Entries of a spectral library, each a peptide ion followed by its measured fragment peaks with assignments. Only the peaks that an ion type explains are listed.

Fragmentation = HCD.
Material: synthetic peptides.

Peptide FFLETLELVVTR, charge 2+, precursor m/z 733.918
- 120.081 (93) (imm(F))
- 175.119 (16) (y1+)
- 187.144 (3) (int(TL-CO))
- 215.139 (13) (int(TL))
- 233.165 (12) (int(FL-CO))
- 259.140 (6) (y2-NH3+)
- 261.160 (9) (int(FL))
- 267.149 (100) (a2+)
- 276.166 (8) (y2+)
- 295.144 (55) (b2+)
- 326.170 (9) (int(LET-H2O))
- 344.182 (12) (int(LET))
- 356.217 (4) (int(LEL))
- 358.209 (5) (y3-NH3+)
- 375.235 (12) (y3+)
- 390.206 (4) (int(FLE))
- 408.228 (6) (b3+)
- 457.268 (7) (y8-NH3++)
- 474.303 (14) (y4+)
- 587.388 (28) (y5+)
- 698.418 (3) (y6-H2O+)
- 699.400 (3) (y6-NH3+)
- 716.430 (35) (y6+)
- 829.515 (27) (y7+)
- 930.562 (52) (y8+)
- 1041.593 (12) (y9-H2O+)
- 1059.605 (45) (y9+)
- 1154.685 (4) (y10-H2O+)
- 1172.688 (44) (y10+)
P(correct): 0.99

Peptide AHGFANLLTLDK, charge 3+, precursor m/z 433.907
- 110.071 (7) (imm(H))
- 120.081 (6) (imm(F))
- 129.102 (16) (y1-H2O+)
- 130.086 (11) (y1-NH3+)
- 147.113 (26) (y1+)
- 181.109 (6) (a2+)
- 187.144 (30) (int(LT-CO))
- 209.104 (31) (b2+)
- 215.139 (18) (int(LT))
- 244.129 (10) (y2-H2O+)
- 245.112 (7) (y2-NH3+)
- 262.140 (86) (y2+)
- 266.125 (16) (b3+)
- 330.166 (11) (int(TLD))
- 375.224 (32) (y3+)
- 385.199 (10) (a4+)
- 413.193 (20) (b4+)
- 476.272 (100) (y4+)
- 484.230 (29) (b5+)
- 570.278 (10) (a6+)
- 580.263 (6) (b6-H2O+)
- 581.246 (7) (b6-NH3+)
- 589.356 (39) (y5+)
- 598.273 (81) (b6+)
- 683.362 (11) (a7+)
- 694.330 (11) (b7-NH3+)
- 711.357 (34) (b7+)
P(correct): 0.99

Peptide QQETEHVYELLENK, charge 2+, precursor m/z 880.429
- 129.102 (5) (y1-H2O+)
- 147.113 (3) (y1+)
- 239.114 (2) (b2-H2O+)
- 240.098 (4) (b2-NH3+)
- 244.129 (3) (y2-NH3+)
- 257.125 (3) (b2+)
- 261.156 (15) (y2+)
- 368.157 (2) (b3-H2O+)
- 372.188 (4) (y3-H2O+)
- 386.167 (2) (b3+)
- 390.198 (6) (y3+)
- 503.283 (5) (y4+)
- 563.743 (2) (b9-H2O++)
- 616.365 (4) (y5+)
- 620.285 (2) (b10-H2O++)
- 736.291 (4) (b6-NH3+)
- 745.410 (2) (y6+)
- 807.887 (2) (y13-NH3++)
- 834.374 (2) (b7-H2O+)
- 835.361 (4) (b7-NH3+)
- 852.386 (3) (b7+)
- 871.424 (39) (parent-H2O++)
- 871.919 (100) (parent-NH3++)
- 908.472 (6) (y7+)
- 998.428 (2) (b8-NH3+)
- 1007.542 (3) (y8+)
- 1127.464 (3) (b9-NH3+)
- 1144.608 (3) (y9+)
- 1240.552 (4) (b10-NH3+)
- 1257.580 (2) (b10+)
- 1353.637 (2) (b11-NH3+)
- 1374.691 (2) (y11+)
- 1482.684 (2) (b12-NH3+)
- 1503.737 (2) (y12+)
- 1504.732 (2) (y12+ isotope)
P(correct): 0.99